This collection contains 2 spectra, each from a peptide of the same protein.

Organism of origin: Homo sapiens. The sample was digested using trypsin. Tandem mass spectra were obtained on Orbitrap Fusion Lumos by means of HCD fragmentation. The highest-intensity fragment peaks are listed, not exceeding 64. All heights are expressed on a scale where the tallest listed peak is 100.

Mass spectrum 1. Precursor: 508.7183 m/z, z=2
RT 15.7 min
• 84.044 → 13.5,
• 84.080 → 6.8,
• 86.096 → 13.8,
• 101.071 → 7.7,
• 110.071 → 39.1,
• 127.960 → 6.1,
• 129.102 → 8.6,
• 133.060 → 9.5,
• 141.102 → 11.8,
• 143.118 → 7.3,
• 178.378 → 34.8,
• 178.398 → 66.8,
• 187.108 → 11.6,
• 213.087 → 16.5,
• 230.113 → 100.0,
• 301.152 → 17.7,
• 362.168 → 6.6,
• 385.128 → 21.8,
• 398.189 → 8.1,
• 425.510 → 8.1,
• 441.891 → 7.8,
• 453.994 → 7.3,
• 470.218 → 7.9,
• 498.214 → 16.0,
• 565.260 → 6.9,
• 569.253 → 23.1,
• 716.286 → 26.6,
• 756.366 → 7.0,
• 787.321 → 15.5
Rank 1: SC[Carbamidomethyl]HLAM[Oxidation]APN 99%
What each peak is:
imm(L/I): 86.10
imm(H): 110.07
y1: 133.06
y2-NH3: 213.09
y2: 230.11
y3: 301.15
b3: 385.13
a4: 470.22
b4: 498.21
b5: 569.25
b6: 716.29
b7: 787.32

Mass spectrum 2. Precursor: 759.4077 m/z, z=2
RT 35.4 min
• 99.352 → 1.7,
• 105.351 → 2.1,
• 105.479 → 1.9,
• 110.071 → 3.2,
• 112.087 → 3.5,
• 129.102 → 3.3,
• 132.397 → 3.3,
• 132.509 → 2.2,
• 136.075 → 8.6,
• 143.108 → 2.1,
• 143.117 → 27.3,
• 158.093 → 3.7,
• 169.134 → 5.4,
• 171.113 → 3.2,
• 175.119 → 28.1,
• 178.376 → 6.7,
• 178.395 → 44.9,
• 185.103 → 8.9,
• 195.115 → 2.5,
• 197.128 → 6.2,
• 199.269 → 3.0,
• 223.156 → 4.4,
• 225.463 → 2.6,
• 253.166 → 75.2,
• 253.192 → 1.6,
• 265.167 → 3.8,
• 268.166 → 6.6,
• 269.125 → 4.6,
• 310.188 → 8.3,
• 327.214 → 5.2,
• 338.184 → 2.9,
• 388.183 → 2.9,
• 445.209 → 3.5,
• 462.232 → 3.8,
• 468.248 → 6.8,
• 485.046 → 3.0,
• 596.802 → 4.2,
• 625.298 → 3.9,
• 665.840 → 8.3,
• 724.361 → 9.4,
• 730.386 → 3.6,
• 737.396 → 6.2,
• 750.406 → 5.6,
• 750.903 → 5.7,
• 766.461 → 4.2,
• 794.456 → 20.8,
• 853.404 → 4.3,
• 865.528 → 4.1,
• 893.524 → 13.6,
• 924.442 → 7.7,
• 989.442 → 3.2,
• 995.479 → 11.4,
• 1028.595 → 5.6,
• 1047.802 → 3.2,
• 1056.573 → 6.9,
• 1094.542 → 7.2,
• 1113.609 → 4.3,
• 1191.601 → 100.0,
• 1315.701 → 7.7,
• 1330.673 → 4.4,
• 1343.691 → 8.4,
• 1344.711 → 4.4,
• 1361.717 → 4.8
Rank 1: [Carbamidomethyl]-LRPVAAEVYGTER 85%
What each peak is:
imm(R-NH3): 112.09
imm(Y): 136.08
a1: 143.12
y1-NH3: 158.09
int. PV-CO: 169.13
b1: 171.11
y1: 175.12
int. PV: 197.13
int. PVA: 268.17
b2-NH3: 310.19
b2: 327.21
y3-NH3: 388.18
y4-NH3: 445.21
y4: 462.23
int. PVAAE: 468.25
y5: 625.30
y12-NH3^2: 665.84
y6: 724.36
p-H2O^2: 750.41
p-NH3^2: 750.90
a7: 766.46
b7: 794.46
y7: 853.40
a8: 865.53
b8: 893.52
y8: 924.44
y9: 995.48
a9: 1028.60
b9: 1056.57
y10: 1094.54
b10: 1113.61
y11: 1191.60
a12: 1315.70
y12-NH3: 1330.67
b12: 1343.69

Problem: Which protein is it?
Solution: Lactotransferrin (LTF, P02788).

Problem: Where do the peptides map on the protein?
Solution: LRPVAAEVYGTER (93-105), SCHLAMAPN (607-615).

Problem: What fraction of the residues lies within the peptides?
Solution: They account for 22 of the protein's 710 residues (3%).